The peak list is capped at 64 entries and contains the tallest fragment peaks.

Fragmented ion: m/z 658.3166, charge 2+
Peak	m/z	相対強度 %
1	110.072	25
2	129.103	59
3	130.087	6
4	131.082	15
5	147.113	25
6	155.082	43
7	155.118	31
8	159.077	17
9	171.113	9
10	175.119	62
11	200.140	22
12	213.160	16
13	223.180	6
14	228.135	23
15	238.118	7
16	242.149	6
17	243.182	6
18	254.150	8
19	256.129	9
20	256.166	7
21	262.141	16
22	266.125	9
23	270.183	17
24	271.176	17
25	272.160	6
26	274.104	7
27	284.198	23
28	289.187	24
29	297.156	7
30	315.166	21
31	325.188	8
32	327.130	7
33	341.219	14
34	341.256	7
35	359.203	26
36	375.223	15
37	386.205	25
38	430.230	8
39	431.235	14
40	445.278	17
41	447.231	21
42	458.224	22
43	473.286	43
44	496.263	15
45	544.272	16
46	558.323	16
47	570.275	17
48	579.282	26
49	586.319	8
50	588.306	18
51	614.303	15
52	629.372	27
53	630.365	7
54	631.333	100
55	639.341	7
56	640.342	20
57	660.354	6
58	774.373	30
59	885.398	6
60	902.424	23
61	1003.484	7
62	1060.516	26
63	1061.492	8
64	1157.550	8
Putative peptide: SAPGTQDADGGALR
Confidence: 99%
Formula: C52H86N18O22
Theoretical neutral mass: 1314.6164 Da
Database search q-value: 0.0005
Protein: Thiaminase-2/PQQC domain-containing protein (NCU06290, Q7SAE0)
Protein positions: 379-392
Protein's organism: Neurospora crassa
Order taken from the database: S1-A2, D7-A8, G10-L13
Peak identities:
| m/z | ion |
|---|---|
| 175.119 | y1 +R |
| 473.286 | y5 |
| 588.306 | y6 +D |
| 774.373 | y8 +DA |
| 902.424 | y9 +Q |
| 1003.484 | y10 +T |
| 1060.516 | y11 +G |
| 1157.550 | y12 +P |
| 579.282 | y12^2 |
| 159.077 | b2 +SA |
| 256.129 | b3 +P |
| 271.176 | y2-NH3 |
| 885.398 | y9-NH3 |
| 570.275 | y12-H2O^2 |
| 238.118 | b3-H2O |
| 131.082 | a2 |
| 228.135 | a3 |
| 242.149 | int(GAL) |

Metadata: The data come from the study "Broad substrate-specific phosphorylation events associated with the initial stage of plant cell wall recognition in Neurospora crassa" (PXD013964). Origin (species): Neurospora crassa. Recorded for this sample: strain: FGSC 2489; genotype: wild type; medium: Vogel's salts, pre-grown on 2% sucrose; treatment: D-xylose; dose: 2 mM; time: 2 minute. The proteins had been digested by trypsin. Recorded on Q Exactive.